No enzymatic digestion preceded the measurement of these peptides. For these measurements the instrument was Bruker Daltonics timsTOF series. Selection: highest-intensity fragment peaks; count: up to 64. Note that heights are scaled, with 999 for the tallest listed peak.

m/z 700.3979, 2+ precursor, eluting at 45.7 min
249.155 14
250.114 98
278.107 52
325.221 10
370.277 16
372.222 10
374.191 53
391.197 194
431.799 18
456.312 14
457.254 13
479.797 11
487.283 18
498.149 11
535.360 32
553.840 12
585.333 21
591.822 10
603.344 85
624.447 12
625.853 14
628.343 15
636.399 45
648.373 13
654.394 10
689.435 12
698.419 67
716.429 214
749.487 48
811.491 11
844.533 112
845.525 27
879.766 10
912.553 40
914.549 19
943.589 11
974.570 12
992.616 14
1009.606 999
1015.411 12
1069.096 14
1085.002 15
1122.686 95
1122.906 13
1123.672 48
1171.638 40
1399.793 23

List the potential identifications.
NYIPYLTKLKF (99%)

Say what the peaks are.
a(2) 250.114
b(2) 278.107
int(KLK) 370.277
b(3) 391.197
int(LTKL) 456.312
int(IPYL) 487.283
y(4) 535.360
int(PYLTK) 603.344
y(5) 636.399
int(PYLTKL) 716.429
y(6) 749.487
y(7) 912.553
y(8) 1009.606
y(9) 1122.686
y(9) iso1 1123.672
precursor 1399.793

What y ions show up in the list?
y4, y5, y6, y7, y8 and y9.

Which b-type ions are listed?
b2 and b3.

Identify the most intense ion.
Identity of m/z 1009.606: y(8) - the last 8 residues (PYLTKLKF), charge 1+.

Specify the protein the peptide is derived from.
Sterile alpha motif domain-containing protein 9 (SAMD9, Q5K651), residues 1252 to 1262.